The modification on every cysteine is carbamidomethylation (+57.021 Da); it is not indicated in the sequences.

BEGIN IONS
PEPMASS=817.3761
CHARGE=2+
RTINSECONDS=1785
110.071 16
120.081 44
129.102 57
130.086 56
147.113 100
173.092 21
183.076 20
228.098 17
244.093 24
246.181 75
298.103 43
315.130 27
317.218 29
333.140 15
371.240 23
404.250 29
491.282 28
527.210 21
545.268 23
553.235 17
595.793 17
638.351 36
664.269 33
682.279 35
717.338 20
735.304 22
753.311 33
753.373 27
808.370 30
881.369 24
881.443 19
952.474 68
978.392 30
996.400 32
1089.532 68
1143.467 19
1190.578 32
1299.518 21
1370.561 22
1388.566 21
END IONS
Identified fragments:
y1 +K	147.11
y2 +V	246.18
y3 +A	317.22
y4 +S	404.25
y5 +S	491.28
y6 +F	638.35
y7 +N(+0.98)	753.37
y8 +Q	881.44
y9 +A	952.47
y10 +H	1089.53
y10^2+	545.27
y11 +T	1190.58
y11^2+	595.79
y13^2+ +DQ	717.34
b6	682.28
b7 +A	753.31
b8 +Q	881.37
b9 +N(+0.98)	996.40
b10 +F	1143.47
b13 +SSA	1388.57
y1-18	129.10
y1-17	130.09
b2-18	183.08
b3-18	298.10
b5-18	527.21
b6-18	664.27
b7-18	735.30
b9-18	978.39
b12-18	1299.52
b13-18	1370.56
a2	173.09
prec-18^2+	808.37
internal DQ	244.09
internal ADQ	315.13
Imm-H	110.07
Imm-F	120.08
Proposed peptide: EADQTHAQN(+0.98)FSSAVK
How sure: 99%
Formula: C68H104N20O27
Bonds covered: 12 of 14
Protein: Transmembrane protein 201 (TMEM201, Q5SNT2)
Position in protein: 195-209
Organism: Homo sapiens
Residues the ladder does not order: E1-A2, D3-Q4

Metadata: Sample from Homo sapiens. The peptides come from proteins digested with trypsin. Spectra were acquired by HCD fragmentation.